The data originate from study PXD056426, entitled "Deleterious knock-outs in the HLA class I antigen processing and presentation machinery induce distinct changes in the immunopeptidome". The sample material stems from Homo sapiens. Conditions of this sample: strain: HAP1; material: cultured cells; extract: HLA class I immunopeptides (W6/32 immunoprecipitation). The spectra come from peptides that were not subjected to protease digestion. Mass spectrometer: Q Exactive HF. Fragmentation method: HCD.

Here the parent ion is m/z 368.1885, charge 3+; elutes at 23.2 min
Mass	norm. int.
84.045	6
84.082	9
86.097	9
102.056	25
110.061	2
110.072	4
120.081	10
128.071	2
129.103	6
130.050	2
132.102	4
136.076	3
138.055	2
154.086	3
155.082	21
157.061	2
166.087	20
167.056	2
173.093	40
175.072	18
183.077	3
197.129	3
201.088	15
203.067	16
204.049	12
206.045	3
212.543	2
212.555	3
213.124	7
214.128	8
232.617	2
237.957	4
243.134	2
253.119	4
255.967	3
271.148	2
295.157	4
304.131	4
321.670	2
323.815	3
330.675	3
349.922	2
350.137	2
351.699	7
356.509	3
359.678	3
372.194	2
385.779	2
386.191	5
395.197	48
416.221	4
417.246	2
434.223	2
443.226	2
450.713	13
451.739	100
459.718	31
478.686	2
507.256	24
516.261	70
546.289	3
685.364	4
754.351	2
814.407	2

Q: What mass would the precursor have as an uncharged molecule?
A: 1101.544 Da, where the mass equals 3 times (m/z − 1.00728).

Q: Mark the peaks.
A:
y1 +L 132.102
y3 +RE 417.246
y4 +E 546.289
y5²⁺ +R 351.699
y6²⁺ +E 416.221
y7²⁺ +A 451.739
y8²⁺ +E 516.261
b2 +AE 201.088
y2-H2O 243.134
y5-NH3 685.364
y6-NH3 814.407
y7-NH3²⁺ 443.226
y8-H2O²⁺ 507.256
b2-H2O 183.077
a2 173.093
immonium E-H2O 84.045
immonium L/I 86.097
immonium E 102.056

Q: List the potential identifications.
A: AEAEREREL, secure

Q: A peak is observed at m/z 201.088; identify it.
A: m/z 201.088 is labelled b2, which refers to the first 2 residues (AE), charge 1+.

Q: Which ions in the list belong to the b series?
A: b2.

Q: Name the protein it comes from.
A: Structural maintenance of chromosomes protein 2 (SMC2, O95347), residues 783 to 791.

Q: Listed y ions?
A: y1, y3, y4, y5, y6, y7 and y8.